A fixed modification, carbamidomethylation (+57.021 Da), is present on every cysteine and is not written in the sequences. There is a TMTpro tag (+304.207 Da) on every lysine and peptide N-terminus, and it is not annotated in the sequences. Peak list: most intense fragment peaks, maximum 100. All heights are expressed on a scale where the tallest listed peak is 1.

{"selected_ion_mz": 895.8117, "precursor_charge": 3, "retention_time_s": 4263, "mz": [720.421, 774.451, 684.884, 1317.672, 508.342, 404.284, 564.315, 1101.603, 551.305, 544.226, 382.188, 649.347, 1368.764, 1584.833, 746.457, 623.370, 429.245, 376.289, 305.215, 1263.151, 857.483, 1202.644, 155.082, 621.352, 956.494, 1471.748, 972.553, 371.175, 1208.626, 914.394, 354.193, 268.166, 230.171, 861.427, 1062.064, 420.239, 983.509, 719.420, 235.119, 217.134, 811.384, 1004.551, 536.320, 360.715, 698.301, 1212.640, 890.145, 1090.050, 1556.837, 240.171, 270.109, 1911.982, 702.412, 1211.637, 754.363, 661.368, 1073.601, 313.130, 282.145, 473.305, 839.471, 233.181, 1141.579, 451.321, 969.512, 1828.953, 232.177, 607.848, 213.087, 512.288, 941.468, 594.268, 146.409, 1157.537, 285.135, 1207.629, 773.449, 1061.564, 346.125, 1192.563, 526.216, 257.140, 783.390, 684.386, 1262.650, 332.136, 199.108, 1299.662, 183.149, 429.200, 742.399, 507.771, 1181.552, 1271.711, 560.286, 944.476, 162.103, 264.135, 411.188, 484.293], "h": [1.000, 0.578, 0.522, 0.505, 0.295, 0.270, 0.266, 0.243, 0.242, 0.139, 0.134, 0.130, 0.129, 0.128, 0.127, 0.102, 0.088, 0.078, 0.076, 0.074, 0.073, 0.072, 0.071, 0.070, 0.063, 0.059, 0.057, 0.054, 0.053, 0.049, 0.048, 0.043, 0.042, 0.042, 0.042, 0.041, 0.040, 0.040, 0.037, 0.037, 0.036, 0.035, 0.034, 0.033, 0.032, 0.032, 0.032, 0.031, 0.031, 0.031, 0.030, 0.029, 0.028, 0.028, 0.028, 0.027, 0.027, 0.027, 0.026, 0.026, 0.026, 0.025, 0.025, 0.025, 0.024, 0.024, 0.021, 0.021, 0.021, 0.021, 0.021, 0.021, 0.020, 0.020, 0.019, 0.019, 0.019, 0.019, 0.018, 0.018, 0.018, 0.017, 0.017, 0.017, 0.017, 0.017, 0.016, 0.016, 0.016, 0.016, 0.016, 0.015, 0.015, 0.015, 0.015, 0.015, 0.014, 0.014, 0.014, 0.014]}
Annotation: [(155.082, "int PG"), (199.108, "int PT"), (213.087, "int DP"), (235.119, "int HP"), (257.140, "int FH-CO"), (268.166, "int PGL"), (270.109, "int DPG"), (285.135, "int FH"), (305.215, "whole tag"), (346.125, "int TED"), (360.715, "y4++"), (371.175, "int CPL"), (376.289, "a1"), (382.188, "int PFH"), (404.284, "b1"), (429.200, "int PTTE"), (429.245, "y5++"), (451.321, "y1"), (508.342, "y2"), (512.288, "int PGLPF"), (536.320, "a2"), (544.226, "int PTTED"), (551.305, "y7++"), (564.315, "b2"), (594.268, "int PFHPN(deam)"), (607.848, "y8++"), (623.370, "y3"), (649.347, "int PGLPFH"), (661.368, "b3"), (684.884, "y10++"), (702.412, "y4-H2O"), (720.421, "y4"), (742.399, "y11++"), (746.457, "a4"), (774.451, "b4"), (857.483, "y5"), (890.145, "precursor-NH3+++"), (956.494, "y15++"), (972.553, "b6"), (983.509, "b15++"), (1004.551, "y6"), (1061.564, "y17++"), (1062.064, "y17++ iso1"), (1073.601, "b7"), (1101.603, "y7"), (1141.579, "y18++"), (1202.644, "b8"), (1271.711, "y9"), (1299.662, "b9-H2O"), (1317.672, "b9"), (1368.764, "y10"), (1471.748, "b11"), (1556.837, "a12"), (1584.833, "b12"), (1828.953, "b14"), (1911.982, "y15")]
Best candidate: VCPLPTTEDPGLPFHPN(deam)GK
Confidence in the match: 0.99
PTMs: deamidation on N17
Monoisotopic mass: 2684.4129 Da
Explained intensity: 84%
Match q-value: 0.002
Precursor neutral mass: 2684.413 Da

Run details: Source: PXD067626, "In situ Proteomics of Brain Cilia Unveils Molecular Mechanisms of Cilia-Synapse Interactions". The sample under study is from Mus musculus. Sample conditions: extract: streptavidin-enriched biotinylated proteins; fraction: fraction 6. Digestion: trypsin. Fragmentation was done with HCD.